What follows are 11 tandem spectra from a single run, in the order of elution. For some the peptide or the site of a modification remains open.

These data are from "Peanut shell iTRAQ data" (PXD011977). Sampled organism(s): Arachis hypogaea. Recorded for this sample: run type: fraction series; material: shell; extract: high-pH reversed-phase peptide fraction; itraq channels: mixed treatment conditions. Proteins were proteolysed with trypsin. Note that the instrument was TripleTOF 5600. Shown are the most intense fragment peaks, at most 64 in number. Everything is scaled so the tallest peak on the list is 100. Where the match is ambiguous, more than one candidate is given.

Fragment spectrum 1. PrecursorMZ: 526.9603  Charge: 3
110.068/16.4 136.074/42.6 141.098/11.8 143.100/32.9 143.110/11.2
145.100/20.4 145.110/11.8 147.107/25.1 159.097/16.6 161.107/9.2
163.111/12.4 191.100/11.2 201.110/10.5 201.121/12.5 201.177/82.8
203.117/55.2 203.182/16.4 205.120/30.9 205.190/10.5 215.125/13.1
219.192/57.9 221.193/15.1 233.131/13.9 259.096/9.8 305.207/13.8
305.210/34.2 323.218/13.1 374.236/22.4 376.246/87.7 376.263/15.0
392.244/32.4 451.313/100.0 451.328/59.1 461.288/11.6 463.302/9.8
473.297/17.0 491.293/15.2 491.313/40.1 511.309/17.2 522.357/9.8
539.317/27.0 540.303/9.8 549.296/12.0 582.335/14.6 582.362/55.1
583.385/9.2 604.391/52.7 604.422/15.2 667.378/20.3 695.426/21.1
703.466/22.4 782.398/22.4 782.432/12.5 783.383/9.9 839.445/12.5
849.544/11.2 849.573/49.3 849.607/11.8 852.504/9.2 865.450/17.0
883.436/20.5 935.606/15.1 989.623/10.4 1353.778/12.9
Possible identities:
1. [+304.2054]-AYQDTLMK[+304.2054] picked at isotope +1 (99%)
PTMs: an iTRAQ 8-plex tag on the N-terminus and an iTRAQ 8-plex tag on K8
Molecular formula: C56[13C]14H116N16[15N]2O20S
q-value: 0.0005
Observed mass: 1577.859 Da (M+1 peak)
Assigned peaks:
ion	m/z
y1	451.313
b1	376.246
y2	582.362
immonium Y	136.074
intact tag	305.210
b2	539.317
b4	782.398
b5	883.436
b3	667.378
a2	511.309
b5-H2O	865.450

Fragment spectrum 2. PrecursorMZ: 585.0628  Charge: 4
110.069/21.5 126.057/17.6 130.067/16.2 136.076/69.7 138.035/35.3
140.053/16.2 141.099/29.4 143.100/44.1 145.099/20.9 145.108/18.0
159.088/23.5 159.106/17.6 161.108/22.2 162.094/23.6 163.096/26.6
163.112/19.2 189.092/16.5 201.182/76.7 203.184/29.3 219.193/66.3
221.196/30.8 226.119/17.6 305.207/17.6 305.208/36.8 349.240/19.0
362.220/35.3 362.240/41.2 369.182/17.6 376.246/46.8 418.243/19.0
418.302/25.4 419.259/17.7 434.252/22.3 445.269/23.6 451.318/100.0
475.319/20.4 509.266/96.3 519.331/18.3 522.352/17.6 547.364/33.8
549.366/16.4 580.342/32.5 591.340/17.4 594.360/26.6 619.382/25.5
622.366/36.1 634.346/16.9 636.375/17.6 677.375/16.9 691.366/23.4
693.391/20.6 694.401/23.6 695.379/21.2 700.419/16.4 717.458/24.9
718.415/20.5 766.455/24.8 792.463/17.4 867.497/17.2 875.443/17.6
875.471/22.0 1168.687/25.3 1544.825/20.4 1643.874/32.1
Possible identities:
1. [+304.2054]-GM[+15.9949]LAVYNSLSEDEK[+304.2054]R picked at isotope +1 (45%)
2. anything else (55%)
Observed mass: 2336.222 Da (M+1 peak)
Assigned peaks:
ion	m/z
b2	509.266
immonium Y	136.076
b1	362.240
y11	1643.874
a3	594.360
y9 2+	691.366
b4	693.391
b5	792.463
y8 2+	634.346

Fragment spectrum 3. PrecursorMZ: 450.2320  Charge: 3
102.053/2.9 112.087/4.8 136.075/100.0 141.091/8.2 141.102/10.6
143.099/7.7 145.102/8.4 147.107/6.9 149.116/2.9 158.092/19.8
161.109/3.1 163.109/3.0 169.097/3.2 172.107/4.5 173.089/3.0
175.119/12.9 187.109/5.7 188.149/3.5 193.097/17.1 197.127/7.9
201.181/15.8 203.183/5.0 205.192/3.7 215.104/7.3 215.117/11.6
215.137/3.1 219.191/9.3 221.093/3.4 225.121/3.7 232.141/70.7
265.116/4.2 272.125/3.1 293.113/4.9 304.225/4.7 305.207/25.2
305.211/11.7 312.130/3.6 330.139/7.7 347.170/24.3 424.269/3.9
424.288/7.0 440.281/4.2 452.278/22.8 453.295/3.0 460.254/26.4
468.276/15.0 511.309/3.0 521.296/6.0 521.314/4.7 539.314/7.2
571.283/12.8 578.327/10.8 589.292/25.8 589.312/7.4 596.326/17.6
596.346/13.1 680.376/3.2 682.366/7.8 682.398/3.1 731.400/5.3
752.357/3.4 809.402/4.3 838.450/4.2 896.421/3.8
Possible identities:
1. [+304.2054]-FSGYELDGR picked at isotope +1 (99%)
PTMs: an iTRAQ 8-plex tag on the N-terminus
Molecular formula: C53[13C]7H90N15[15N]O19
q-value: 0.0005
Observed mass: 1347.674 Da (M+1 peak)
Assigned peaks:
ion	m/z
immonium Y	136.075
y2	232.141
y4	460.254
y5	589.292
y3	347.170
b1	452.278
y1-NH3	158.092
b3	596.326
internal GY-CO	193.097
y1	175.119
y5-H2O	571.283
intact tag	305.211
y2-NH3	215.117
b3-H2O	578.327
y3-NH3	330.139
b2	539.314
a1	424.288
b2-H2O	521.296
internal YE	293.113
immonium R-NH3	112.087
internal YE-CO	265.116
y8	896.421
y6	752.357
internal GY	221.093
a2	511.309

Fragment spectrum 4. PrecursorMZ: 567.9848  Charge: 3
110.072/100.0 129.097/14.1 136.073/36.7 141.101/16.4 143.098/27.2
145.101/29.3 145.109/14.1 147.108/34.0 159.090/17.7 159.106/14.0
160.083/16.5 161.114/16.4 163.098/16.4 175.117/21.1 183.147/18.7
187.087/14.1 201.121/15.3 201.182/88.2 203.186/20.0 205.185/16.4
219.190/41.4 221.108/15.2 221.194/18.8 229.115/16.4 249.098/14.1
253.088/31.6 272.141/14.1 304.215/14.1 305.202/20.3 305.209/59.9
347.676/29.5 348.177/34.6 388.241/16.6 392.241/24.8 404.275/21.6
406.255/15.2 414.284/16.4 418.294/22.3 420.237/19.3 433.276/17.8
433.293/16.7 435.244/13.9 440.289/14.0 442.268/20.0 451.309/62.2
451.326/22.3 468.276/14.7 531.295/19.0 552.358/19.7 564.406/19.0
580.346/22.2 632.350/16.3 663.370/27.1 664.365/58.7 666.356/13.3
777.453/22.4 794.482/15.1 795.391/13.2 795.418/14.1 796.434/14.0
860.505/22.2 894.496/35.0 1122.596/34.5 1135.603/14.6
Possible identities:
1. [+304.2054]-HHDLVYTLGWR picked at isotope +1 (99%)
PTMs: an iTRAQ 8-plex tag on the N-terminus
Molecular formula: C72[13C]7H117N22[15N]O19
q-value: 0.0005
Observed mass: 1700.933 Da (M+1 peak)
Assigned peaks:
ion	m/z
immonium H	110.072
intact tag	305.209
immonium Y	136.073
y7	894.496
b3 2+ M+1	348.177
y9	1122.596
b3 2+	347.676
y1	175.117
b1	442.268
y4	531.295
immonium W	159.090
a1	414.284
y5	632.350
y6	795.418
a3	666.356

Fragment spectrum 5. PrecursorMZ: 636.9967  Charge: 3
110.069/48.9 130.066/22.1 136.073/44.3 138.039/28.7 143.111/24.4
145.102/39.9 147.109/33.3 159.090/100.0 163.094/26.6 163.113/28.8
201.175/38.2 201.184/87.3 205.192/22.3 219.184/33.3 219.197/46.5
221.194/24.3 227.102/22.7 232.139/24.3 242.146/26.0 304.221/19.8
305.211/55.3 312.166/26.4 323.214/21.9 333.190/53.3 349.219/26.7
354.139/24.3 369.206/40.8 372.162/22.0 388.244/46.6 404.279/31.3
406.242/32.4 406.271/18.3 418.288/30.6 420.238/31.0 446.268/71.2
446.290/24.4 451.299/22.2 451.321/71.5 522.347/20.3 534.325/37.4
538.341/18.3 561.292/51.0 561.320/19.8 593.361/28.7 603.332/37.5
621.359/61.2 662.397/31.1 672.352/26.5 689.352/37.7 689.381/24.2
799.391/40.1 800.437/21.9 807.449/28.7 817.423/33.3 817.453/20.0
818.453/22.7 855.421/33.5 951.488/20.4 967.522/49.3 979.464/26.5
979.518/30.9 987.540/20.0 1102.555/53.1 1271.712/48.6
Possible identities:
1. [+304.2054]-TQSWN[+0.9840]GIQQDITGR (98%)
PTMs: an iTRAQ 8-plex tag on the N-terminus and deamidation on N5
Molecular formula: C74[13C]7H129N24[15N]O28
Mass error: +2.0 ppm
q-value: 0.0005
Observed mass: 1907.968 Da
Assigned peaks:
ion	m/z
immonium W	159.090
y4	446.268
b3	621.359
y3	333.190
y10	1102.555
y5	561.292
y7-H2O	799.391
y6	689.352
b3-H2O	603.332
b2	534.325
y7	817.423
a3	593.361
b6	979.464
y2	232.139
a6	951.488
y9	987.540

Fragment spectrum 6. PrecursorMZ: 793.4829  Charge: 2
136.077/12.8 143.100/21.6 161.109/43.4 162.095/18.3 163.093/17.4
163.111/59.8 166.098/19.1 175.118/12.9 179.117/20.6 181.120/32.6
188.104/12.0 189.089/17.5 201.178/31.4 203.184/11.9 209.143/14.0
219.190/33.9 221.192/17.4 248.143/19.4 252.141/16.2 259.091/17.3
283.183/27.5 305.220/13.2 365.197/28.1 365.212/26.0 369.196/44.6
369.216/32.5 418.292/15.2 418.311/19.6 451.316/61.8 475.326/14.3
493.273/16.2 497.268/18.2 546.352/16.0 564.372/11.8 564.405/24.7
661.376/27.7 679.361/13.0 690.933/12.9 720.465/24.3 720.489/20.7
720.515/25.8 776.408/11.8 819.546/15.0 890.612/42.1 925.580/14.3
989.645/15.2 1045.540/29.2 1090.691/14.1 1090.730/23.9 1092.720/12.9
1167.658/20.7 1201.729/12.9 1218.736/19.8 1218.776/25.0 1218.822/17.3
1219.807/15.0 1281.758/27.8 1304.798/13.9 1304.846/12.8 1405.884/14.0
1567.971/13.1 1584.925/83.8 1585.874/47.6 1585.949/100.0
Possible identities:
1. [+304.2054]-GLAN[+0.9840]DVFIK[+304.2054] (60%)
2. anything else (40%)
Observed mass: 1584.951 Da
Assigned peaks:
ion	m/z
prec	1585.949
y1	451.316
b4	661.376
y2	564.405
b3	546.352
b2	475.326
y5	925.580
b5	776.408

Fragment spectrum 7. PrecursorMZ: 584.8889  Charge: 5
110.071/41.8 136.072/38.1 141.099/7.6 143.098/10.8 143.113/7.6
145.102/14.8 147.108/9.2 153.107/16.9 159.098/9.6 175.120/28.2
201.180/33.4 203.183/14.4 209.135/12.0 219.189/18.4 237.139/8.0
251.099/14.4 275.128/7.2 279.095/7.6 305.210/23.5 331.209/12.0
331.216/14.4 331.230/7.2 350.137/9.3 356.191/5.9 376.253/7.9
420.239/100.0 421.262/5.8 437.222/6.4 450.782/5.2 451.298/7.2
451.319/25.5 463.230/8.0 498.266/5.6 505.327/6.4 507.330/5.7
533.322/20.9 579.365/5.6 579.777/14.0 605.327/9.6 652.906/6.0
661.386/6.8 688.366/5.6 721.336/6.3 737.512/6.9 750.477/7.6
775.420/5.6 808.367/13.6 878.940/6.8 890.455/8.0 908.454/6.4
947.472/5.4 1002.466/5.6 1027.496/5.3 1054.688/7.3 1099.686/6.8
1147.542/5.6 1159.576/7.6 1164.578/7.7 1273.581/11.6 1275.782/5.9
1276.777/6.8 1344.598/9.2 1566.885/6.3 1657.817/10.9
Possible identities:
1. [+304.2054]-DLQNN[+0.9840]HHVAEIADYAVSEYN[+0.9840]RR (90%)
2. [+304.2054]-DLQN[+0.9840]NHHVAEIADYAVSEYN[+0.9840]RR (10%)
Localization is not certain.
PTMs: an iTRAQ 8-plex tag on the N-terminus, deamidation on N5 and deamidation on N20
Molecular formula: C118[13C]7H190N37[15N]O43
Mass error: +0.9 ppm
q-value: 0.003
Observed mass: 2919.408 Da
Assigned peaks, taking the likeliest candidate:
ion	m/z
b1	420.239
immonium H	110.071
y1	175.120
intact tag	305.210
b2	533.322
y2	331.216
y9 2+	579.777
y6-NH3	808.367
y10	1273.581
internal ADY	350.137
y11	1344.598
b5	890.455
b7	1164.578
internal DY	279.095
b3	661.386
y15 2+	878.940
a2	505.327
y5-NH3	721.336
internal LQN	356.191
b7-NH3	1147.542
b4	775.420
y16 2+	947.472
b6	1027.496

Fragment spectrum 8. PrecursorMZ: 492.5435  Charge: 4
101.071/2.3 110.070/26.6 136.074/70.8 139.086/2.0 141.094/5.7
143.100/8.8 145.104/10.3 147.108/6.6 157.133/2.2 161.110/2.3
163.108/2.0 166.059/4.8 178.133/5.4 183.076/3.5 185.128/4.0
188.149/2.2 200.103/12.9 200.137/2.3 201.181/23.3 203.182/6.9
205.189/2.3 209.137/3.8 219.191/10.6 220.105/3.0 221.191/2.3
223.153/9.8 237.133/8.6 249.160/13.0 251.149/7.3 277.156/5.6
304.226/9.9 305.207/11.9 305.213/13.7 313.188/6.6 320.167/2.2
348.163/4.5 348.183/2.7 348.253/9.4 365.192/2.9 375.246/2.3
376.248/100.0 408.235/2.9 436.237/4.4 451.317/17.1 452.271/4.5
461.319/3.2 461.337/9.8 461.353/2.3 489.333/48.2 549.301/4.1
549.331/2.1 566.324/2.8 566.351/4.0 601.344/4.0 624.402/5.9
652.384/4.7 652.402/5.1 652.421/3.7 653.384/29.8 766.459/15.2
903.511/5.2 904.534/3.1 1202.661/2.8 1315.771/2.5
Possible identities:
1. [+304.2054]-ALYLAQVHLSDK[+304.2054] picked at isotope +1 (55%)
2. [+304.2054]-ALYLAQ[+0.9840]VHLSDK[+304.2054] (35%)
Deamidation and a 13C precursor both add about 1 Da.
Observed mass: 1966.145 Da (M+1 peak)
Assigned peaks, taking the likeliest candidate:
ion	m/z
b1	376.248
immonium Y	136.074
b2	489.333
y3	653.384
immonium H	110.070
y1	451.317
y4	766.459
intact tag	305.213
internal LY-CO	249.160
internal AQ	200.103
internal HL-CO	223.153
a2	461.337
a1	348.253
internal VH	237.133
internal HL	251.149
internal LAQ	313.188
a3	624.402
internal LY	277.156
y5	903.511
b3	652.402
y5 2+	452.271
y2	566.351
y8 2+	601.344
internal LA	185.128
internal QVH	365.192
immonium Q	101.071
internal LA-CO	157.133

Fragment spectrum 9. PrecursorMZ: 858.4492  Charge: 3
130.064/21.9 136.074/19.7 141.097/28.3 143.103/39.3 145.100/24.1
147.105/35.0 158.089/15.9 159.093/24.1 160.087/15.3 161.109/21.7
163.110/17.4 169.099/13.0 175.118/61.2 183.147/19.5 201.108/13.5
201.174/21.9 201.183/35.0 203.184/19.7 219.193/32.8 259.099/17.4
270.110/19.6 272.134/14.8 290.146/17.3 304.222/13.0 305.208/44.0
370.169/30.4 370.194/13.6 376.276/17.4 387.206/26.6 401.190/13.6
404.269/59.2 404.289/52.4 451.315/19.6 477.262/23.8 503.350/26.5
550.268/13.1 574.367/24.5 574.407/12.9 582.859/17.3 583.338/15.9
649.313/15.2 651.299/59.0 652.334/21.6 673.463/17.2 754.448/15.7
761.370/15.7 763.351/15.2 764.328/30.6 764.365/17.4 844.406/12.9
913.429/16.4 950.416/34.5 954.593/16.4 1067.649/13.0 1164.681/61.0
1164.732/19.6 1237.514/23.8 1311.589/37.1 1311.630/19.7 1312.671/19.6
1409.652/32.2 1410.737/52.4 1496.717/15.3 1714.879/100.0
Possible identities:
1. [+304.2054]-GDGDN[+0.9840]WTADTAPIEAFK[+304.2054]R (45%)
2. [+304.2054]-GDGDNWTADTAPIEAFK[+304.2054]R picked at isotope +1 (15%)
3. anything else (40%)
Deamidation and a 13C precursor both add about 1 Da.
Observed mass: 2572.326 Da
Assigned peaks, taking the likeliest candidate:
ion	m/z
y1	175.118
y7	1164.681
b6	950.416
b5	764.328
immonium W	159.093
b2	477.262
b9	1237.514
y7 2+	582.859
b4	649.313
y6	1067.649

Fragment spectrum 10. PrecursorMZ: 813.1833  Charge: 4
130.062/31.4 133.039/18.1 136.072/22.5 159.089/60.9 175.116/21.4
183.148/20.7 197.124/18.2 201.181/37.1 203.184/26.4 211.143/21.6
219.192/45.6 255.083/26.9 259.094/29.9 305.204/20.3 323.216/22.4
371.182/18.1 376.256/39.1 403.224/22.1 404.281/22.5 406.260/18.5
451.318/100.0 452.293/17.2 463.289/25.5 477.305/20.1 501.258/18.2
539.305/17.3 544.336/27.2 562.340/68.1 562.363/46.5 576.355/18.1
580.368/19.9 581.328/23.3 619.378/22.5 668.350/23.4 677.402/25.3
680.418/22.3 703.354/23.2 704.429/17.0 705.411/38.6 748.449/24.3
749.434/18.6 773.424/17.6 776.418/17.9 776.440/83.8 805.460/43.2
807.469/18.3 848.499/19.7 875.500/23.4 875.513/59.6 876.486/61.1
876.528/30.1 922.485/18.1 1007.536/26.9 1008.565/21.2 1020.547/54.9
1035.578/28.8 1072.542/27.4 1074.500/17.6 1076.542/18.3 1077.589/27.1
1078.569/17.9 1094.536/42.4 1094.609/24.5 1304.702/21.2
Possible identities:
1. [+304.2054]-ASVWGAMSPIIQEVALNVDSEFQK[+304.2054] plus a sodium ion in place of a proton (+21.982 Da), site not determined (40%)
2. anything else (60%)
Observed mass: 3248.704 Da
Assigned peaks:
ion	m/z
y1	451.318
b3	562.340
b6	876.486
b5	805.460
b1	376.256
b3-H2O	544.336
b7	1007.536
b2	463.289
internal PIIQE	581.328
y9 2+	703.354
b10	1304.702
a6	848.499
b8-H2O	1076.542
y16 2+	1078.569

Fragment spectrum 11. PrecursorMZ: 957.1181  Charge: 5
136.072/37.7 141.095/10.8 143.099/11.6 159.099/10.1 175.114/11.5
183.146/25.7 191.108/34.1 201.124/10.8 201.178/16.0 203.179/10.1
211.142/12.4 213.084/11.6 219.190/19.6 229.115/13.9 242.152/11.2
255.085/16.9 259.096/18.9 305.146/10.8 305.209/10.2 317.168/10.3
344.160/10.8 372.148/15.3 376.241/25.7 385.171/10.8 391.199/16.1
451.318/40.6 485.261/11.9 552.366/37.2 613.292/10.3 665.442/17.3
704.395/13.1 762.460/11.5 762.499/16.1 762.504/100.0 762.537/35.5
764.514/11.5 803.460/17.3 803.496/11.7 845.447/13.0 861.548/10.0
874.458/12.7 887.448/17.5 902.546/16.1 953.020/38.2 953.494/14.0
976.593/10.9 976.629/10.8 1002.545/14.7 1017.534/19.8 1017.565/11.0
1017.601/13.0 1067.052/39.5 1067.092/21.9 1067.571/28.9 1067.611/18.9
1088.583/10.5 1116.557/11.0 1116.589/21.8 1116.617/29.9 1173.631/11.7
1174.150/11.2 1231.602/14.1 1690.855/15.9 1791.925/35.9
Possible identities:
1. [+304.2054]-AQEAVVN[+0.9840]GRPFSETLVEVLYNINEQLQTEDIDVPLTK[+304.2054] (85%)
2. anything else (15%)
PTMs: an iTRAQ 8-plex tag on the N-terminus, deamidation on N7 and an iTRAQ 8-plex tag on K37
Molecular formula: C198[13C]14H342N52[15N]2O70
Mass error: +5.6 ppm
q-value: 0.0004
Observed mass: 4780.554 Da
Assigned peaks:
ion	m/z
y4	762.504
y1	451.318
b17 2+	1067.052
b15 2+	953.020
y2	552.366
b14	1791.925
b18 2+	1116.589
b14-H2O 2+	887.448
y3	665.442
b5	803.460
internal LYN	391.199
b13	1690.855
b16 2+	1002.545
prec-H2O 5+	953.494
b4	704.395
b7	1017.565
y6	976.593